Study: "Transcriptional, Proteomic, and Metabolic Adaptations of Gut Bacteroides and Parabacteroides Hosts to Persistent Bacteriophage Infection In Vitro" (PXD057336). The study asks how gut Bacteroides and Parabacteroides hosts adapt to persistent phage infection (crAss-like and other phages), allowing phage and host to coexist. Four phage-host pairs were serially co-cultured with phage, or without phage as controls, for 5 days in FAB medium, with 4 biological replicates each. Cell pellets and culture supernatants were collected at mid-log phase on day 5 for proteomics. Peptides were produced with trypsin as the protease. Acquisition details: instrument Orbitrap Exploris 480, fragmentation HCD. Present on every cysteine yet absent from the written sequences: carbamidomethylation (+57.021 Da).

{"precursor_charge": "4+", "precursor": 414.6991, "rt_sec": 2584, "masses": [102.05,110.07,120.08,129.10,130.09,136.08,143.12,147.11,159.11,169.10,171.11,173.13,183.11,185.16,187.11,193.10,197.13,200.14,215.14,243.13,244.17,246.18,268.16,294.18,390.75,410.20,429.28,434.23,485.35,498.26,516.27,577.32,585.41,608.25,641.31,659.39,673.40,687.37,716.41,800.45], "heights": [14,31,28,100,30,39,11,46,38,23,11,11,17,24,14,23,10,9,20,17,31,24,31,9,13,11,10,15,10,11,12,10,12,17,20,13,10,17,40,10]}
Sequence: QVLCHECIGHGFAK
Certainty: weak, 60%
Lower-ranked matches: TGGMVNENYTFTPPK (very weak, 5%)
The fragments do not clearly separate these candidates.
Fragment ions, taking the likeliest candidate: 102.05 [E immonium] | 110.07 [H immonium] | 120.08 [F immonium] | 129.10 [y1-H2O] | 130.09 [y1-NH3] | 147.11 [y1] | 183.11 [y3^2] | 187.11 [y5^3] | 200.14 [a2] | 410.20 [parent-H2O^4]